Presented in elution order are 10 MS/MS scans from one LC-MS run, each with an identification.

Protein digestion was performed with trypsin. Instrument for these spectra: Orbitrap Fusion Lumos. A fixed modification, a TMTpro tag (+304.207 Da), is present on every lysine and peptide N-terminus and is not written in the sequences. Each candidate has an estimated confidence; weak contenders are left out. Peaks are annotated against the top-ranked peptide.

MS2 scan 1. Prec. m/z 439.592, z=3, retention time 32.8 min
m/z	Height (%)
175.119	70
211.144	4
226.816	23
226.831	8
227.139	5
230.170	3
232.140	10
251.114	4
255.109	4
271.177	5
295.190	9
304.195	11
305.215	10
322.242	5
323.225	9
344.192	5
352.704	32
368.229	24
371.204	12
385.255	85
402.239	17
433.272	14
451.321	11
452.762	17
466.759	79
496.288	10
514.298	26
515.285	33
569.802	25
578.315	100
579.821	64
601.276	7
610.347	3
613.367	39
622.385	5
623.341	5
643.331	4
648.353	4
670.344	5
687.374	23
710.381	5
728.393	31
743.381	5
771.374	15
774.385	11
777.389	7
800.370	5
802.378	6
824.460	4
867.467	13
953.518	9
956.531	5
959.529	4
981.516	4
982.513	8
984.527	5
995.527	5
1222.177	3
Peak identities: [(175.119, "y1 +R"), (385.255, "y3 +PI"), (514.298, "y4 +E"), (613.367, "y5 +V"), (728.393, "y6 +D"), (433.272, "b1 +Q"), (295.190, "b2(2+) +R"), (352.704, "b3(2+) +D"), (402.239, "b4(2+) +V"), (466.759, "b5(2+) +E"), (515.285, "b6(2+) +P"), (271.177, "y2-NH3"), (368.229, "y3-NH3"), (496.288, "y4-H2O"), (710.381, "y6-H2O"), (867.467, "y7-NH3"), (687.374, "b3-NH3"), (344.192, "b3-NH3(2+)"), (211.144, "internal PI"), (371.204, "internal RDV"), (305.215, "whole tag")]
Rank 1: QRDVEPIR, 99%
Monoisotopic mass: 1315.7533 Da

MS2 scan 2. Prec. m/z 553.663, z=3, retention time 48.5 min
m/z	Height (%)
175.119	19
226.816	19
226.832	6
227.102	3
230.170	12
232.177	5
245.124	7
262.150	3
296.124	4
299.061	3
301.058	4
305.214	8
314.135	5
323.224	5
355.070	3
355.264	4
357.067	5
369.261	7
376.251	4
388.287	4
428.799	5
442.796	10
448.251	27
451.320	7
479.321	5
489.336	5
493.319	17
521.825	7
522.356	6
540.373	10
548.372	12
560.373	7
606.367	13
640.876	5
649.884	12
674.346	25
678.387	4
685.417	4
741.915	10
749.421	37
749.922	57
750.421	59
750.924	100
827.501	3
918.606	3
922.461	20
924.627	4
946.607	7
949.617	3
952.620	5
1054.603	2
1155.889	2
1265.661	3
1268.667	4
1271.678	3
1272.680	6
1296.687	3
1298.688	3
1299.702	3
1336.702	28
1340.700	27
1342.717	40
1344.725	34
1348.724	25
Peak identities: [(175.119, "y1 +R"), (262.150, "y2 +S"), (448.251, "y4 +SV"), (674.346, "y6 +PE"), (922.461, "y8 +FT"), (369.261, "b1(2+) +K"), (442.796, "b2(2+) +F"), (493.319, "b3(2+) +T"), (606.367, "b5(2+) +PE"), (649.884, "b6(2+) +S"), (245.124, "y2-NH3"), (640.876, "b6-H2O(2+)"), (296.124, "internal PES-H2O"), (314.135, "internal PES"), (305.214, "whole tag")]
Rank 1: KFTPESVSR, 99%
Monoisotopic mass: 1657.9649 Da

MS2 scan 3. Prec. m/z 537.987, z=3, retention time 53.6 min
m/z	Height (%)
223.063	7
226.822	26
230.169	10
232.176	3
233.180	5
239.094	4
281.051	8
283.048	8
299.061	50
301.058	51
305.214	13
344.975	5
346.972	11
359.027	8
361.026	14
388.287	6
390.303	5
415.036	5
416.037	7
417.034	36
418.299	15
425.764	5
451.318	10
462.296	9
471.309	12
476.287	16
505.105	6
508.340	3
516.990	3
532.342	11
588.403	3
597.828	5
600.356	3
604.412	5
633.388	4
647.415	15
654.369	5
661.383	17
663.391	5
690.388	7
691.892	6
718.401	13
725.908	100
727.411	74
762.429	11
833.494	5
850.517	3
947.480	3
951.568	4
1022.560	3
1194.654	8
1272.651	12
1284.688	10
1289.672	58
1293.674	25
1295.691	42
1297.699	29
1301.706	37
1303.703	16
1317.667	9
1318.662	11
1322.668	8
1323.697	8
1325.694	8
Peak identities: [(850.517, "y4"), (425.764, "y4(2+)"), (951.568, "y5 +T"), (476.287, "y5(2+)"), (1194.654, "y7 +NE"), (597.828, "y7(2+)"), (418.299, "b1 +L"), (532.342, "b2 +N"), (661.383, "b3 +E"), (762.429, "b4 +T"), (647.415, "y3-NH3"), (833.494, "y4-NH3"), (390.303, "a1"), (633.388, "a3"), (305.214, "whole tag")]
Rank 1: LNETWGKR, 90%
Monoisotopic mass: 1610.9390 Da

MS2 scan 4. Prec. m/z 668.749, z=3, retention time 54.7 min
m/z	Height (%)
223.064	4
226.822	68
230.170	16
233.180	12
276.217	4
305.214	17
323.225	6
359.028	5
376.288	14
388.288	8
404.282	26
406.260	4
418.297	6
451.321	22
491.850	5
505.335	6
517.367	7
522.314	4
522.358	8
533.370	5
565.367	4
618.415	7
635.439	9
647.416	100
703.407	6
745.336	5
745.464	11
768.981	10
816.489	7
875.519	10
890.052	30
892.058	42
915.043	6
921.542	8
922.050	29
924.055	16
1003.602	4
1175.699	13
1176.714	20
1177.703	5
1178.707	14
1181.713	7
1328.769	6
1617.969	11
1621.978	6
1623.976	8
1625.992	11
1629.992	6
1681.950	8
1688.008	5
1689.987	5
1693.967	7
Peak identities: [(451.321, "y1 +K"), (491.850, "y3(2+) +VK"), (565.367, "y4(2+) +M(ox)"), (404.282, "b1 +V"), (517.367, "b2 +L"), (618.415, "b3 +T"), (875.519, "b5 +QE"), (533.370, "y4-CH4SO(2+)"), (376.288, "a1"), (647.416, "parent-CH4SO(3+)"), (305.214, "whole tag")]
Rank 1: VLTQEM(ox)VKK, 90%
Monoisotopic mass: 2003.2271 Da

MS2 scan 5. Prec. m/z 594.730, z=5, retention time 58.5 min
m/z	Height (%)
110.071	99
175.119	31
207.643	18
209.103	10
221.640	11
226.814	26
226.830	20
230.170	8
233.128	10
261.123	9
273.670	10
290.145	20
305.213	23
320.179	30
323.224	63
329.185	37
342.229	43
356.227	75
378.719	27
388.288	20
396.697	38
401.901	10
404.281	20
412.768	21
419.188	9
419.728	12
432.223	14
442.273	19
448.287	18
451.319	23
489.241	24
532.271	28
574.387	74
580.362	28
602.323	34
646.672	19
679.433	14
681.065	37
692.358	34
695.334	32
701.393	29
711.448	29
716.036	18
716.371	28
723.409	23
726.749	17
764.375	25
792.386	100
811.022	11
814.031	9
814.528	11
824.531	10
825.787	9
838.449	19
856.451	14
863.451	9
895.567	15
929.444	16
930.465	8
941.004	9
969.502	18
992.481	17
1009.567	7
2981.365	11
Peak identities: [(175.119, "y1 +R"), (290.145, "y2 +D"), (419.188, "y3 +E"), (532.271, "y4 +L"), (695.334, "y5 +Y"), (792.386, "y6 +P"), (396.697, "y6(2+)"), (929.444, "y7 +H"), (969.502, "y13(2+)"), (646.672, "y13(3+)"), (692.358, "y14(3+) +H"), (716.036, "y15(3+) +A"), (404.281, "b1 +V"), (574.387, "b3 +IG"), (711.448, "b4 +H"), (356.227, "b4(2+)"), (824.531, "b5 +L"), (412.768, "b5(2+)"), (895.567, "b6 +A"), (448.287, "b6(2+)"), (401.901, "b9(3+) +HGN"), (723.409, "b11(2+) +LE"), (681.065, "b13(3+) +YK"), (726.749, "b14(3+) +H"), (209.103, "internal AH"), (233.128, "internal PY-CO"), (261.123, "internal PY"), (110.071, "immonium H"), (305.213, "whole tag"), (716.371, "y15(3+) 13C")]
Rank 1: VIGHLAHGNLEYKHPYLEDR, 99%
Monoisotopic mass: 2968.6169 Da

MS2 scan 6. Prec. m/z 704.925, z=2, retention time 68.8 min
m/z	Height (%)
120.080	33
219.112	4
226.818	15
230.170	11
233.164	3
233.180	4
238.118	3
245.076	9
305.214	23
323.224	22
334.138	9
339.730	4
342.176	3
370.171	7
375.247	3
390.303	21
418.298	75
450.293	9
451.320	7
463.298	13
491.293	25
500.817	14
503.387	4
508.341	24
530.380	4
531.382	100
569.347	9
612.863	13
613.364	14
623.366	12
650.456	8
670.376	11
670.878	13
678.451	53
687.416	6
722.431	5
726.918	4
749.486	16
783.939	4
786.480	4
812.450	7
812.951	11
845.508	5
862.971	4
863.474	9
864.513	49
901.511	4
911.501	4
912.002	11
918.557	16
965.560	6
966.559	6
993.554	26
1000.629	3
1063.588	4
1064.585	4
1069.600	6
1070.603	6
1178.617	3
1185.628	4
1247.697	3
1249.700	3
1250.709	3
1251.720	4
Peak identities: [(451.320, "y1 +K"), (508.341, "y2 +G"), (623.366, "y3 +D"), (722.431, "y4 +V"), (918.557, "y6 +PV"), (491.293, "b1 +W"), (687.416, "b3 +PV"), (786.480, "b4 +V"), (901.511, "b5 +D"), (463.298, "a1"), (305.214, "whole tag")]
Rank 1: WPVVDGK, 90%
Monoisotopic mass: 1407.8371 Da

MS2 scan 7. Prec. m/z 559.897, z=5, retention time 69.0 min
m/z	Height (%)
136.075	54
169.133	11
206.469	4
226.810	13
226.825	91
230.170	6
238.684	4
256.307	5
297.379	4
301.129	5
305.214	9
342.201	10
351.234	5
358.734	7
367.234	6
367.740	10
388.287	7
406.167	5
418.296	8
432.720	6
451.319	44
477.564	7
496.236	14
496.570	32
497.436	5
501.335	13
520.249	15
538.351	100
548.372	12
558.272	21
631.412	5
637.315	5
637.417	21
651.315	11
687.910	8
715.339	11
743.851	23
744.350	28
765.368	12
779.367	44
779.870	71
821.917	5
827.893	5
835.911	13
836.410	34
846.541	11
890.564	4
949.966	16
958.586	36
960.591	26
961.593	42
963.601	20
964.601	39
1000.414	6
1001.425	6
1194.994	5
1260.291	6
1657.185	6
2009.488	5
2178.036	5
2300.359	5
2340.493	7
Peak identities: [(451.319, "y1 +K"), (538.351, "y2 +S"), (637.417, "y3 +V"), (367.740, "y4(2+) +P"), (432.720, "b4(2+)"), (558.272, "b6(2+) +HN"), (651.315, "b7(2+) +W"), (715.339, "b8(2+) +Q"), (743.851, "b9(2+) +G"), (496.236, "b9(3+)"), (779.367, "b10(2+) +A"), (835.911, "b11(2+) +L"), (949.966, "b13(2+) +LD"), (358.734, "y4-H2O(2+)"), (342.201, "internal LLD"), (136.075, "immonium Y"), (305.214, "whole tag"), (744.350, "b9(2+) 13C"), (779.870, "b10(2+) 13C")]
Rank 1: MYQHHNWQGALLDYPVSK, 99%
Monoisotopic mass: 2794.4510 Da

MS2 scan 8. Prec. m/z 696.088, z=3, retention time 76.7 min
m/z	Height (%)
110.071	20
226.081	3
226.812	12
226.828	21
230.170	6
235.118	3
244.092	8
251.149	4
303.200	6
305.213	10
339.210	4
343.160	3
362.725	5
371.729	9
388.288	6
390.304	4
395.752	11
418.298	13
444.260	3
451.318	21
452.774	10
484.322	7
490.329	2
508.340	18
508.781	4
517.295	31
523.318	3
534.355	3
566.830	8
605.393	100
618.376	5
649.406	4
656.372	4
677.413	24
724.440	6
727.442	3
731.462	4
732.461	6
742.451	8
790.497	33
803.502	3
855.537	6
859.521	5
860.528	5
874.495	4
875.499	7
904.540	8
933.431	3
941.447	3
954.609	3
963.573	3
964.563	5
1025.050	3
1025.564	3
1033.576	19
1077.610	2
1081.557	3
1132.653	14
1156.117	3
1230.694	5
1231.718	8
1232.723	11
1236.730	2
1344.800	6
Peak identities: [(451.318, "y1 +K"), (508.340, "y2 +G"), (605.393, "y3 +P"), (303.200, "y3(2+)"), (742.451, "y4 +H"), (371.729, "y4(2+)"), (855.537, "y5 +L"), (954.609, "y6 +V"), (418.298, "b1 +I"), (677.413, "b4 +STA"), (790.497, "b5 +I"), (904.540, "b6 +N"), (1033.576, "b7 +E"), (1132.653, "b8 +V"), (1231.718, "b9 +V"), (1344.800, "b10 +L"), (490.329, "y2-H2O"), (724.440, "y4-H2O"), (390.304, "a1"), (226.081, "internal NE-H2O"), (235.118, "internal HP"), (244.092, "internal NE"), (251.149, "internal LH"), (343.160, "internal NEV"), (110.071, "immonium H"), (305.213, "whole tag"), (1232.723, "b9 13C")]
Rank 1: ISTAINEVVLHPGK, 99%
Monoisotopic mass: 2085.2443 Da

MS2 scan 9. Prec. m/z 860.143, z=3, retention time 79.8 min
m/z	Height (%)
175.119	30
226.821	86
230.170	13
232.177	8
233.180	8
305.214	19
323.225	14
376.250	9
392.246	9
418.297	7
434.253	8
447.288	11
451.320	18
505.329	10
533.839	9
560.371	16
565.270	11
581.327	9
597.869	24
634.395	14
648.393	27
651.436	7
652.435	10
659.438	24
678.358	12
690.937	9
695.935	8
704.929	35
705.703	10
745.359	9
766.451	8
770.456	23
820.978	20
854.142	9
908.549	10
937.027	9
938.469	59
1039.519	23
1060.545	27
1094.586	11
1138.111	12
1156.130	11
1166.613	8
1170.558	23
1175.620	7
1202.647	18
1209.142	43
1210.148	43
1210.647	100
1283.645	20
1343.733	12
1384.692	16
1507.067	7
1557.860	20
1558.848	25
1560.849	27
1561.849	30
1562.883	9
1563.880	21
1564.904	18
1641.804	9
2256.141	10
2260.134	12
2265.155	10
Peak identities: [(175.119, "y1 +R"), (565.270, "y4 +QFD"), (678.358, "y5 +L"), (938.469, "y7 +PY"), (1039.519, "y8 +T"), (1170.558, "y9 +M"), (1283.645, "y10 +L"), (1384.692, "y11 +T"), (1641.804, "y13 +EQ"), (392.246, "b1 +S"), (505.329, "b2 +I"), (533.839, "b4(2+) +KE"), (597.869, "b5(2+) +Q"), (648.393, "b6(2+) +T"), (704.929, "b7(2+) +L"), (770.456, "b8(2+) +M"), (820.978, "b9(2+) +T"), (1202.647, "b15(2+)"), (695.935, "b7-H2O(2+)"), (854.142, "parent-H2O(3+)"), (305.214, "whole tag")]
Rank 1: SIKEQTLMTPYLQFDR, 99%
Monoisotopic mass: 2577.4122 Da

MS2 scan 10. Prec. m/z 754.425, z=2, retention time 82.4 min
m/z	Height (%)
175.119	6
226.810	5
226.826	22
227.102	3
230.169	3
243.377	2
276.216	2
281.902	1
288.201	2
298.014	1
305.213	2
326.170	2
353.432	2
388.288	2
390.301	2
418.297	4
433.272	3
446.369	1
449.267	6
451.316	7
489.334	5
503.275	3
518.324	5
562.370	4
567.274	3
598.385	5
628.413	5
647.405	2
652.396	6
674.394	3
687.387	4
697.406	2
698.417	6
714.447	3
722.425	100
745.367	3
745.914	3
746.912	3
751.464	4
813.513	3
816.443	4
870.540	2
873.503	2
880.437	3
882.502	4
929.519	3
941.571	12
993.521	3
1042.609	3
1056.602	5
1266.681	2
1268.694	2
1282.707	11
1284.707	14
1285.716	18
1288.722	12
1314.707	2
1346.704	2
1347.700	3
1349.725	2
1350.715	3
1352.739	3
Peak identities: [(175.119, "y1 +R"), (628.413, "y5"), (870.540, "y7 +LE"), (941.571, "y8 +A"), (1056.602, "y9 +D"), (567.274, "b2 +M(ox)D"), (880.437, "b5 +ALE"), (993.521, "b6 +L"), (503.275, "b2-CH4SO"), (816.443, "b5-CH4SO"), (929.519, "b6-CH4SO"), (1042.609, "b7-CH4SO"), (722.425, "parent-CH4SO(2+)"), (745.914, "parent-NH3(2+)"), (305.213, "whole tag")]
Rank 1: M(ox)DALELLINR, 90%
Monoisotopic mass: 1506.8401 Da